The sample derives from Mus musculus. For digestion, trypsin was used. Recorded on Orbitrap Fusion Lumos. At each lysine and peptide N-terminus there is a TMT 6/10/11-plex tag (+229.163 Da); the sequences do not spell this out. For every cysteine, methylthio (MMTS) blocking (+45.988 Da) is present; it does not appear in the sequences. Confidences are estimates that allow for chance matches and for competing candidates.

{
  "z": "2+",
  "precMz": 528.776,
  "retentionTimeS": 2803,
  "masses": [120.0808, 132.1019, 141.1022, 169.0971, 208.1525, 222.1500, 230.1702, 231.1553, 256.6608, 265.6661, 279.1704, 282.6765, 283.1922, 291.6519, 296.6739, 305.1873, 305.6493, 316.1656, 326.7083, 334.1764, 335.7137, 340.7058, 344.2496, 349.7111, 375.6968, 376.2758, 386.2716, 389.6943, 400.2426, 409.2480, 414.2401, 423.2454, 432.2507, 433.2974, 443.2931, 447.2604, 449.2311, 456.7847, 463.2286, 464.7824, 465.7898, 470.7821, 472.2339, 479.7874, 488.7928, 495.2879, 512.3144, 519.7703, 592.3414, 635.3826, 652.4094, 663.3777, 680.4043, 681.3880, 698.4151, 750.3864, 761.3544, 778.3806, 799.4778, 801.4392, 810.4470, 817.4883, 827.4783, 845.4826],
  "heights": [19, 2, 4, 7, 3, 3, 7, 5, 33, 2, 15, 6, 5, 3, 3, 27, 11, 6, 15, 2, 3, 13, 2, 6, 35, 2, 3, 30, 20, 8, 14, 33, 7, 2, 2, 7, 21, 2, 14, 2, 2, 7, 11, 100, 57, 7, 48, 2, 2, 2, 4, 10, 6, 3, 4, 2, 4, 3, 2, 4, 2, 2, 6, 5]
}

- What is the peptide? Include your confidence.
  RGS(ph)PAFL [high]

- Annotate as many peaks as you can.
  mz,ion
120.0808,immonium F
132.1019,y1
141.1022,internal PA-CO
169.0971,internal PA
230.1702,whole tag
279.1704,y2
305.1873,b4-H3PO4++
316.1656,internal PAF
340.7058,b5-H3PO4++
386.2716,b1
389.6943,b5++
414.2401,b6-H3PO4++
443.2931,b2
447.2604,y4
463.2286,b6++
479.7874,precursor-H3PO4++
512.3144,b3-H3PO4
519.7703,precursor-H2O++
680.4043,b5-H3PO4
750.3864,a5
761.3544,b5-NH3
778.3806,b5
827.4783,b6-H3PO4

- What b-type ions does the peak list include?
  b1, b2, b5 and b6.

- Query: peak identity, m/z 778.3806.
  Ion: b5. m/z: 778.3806. Corresponds to the first 5 residues (RGSPA), charge 1+.

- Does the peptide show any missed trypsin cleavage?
  1 left uncut: after R1.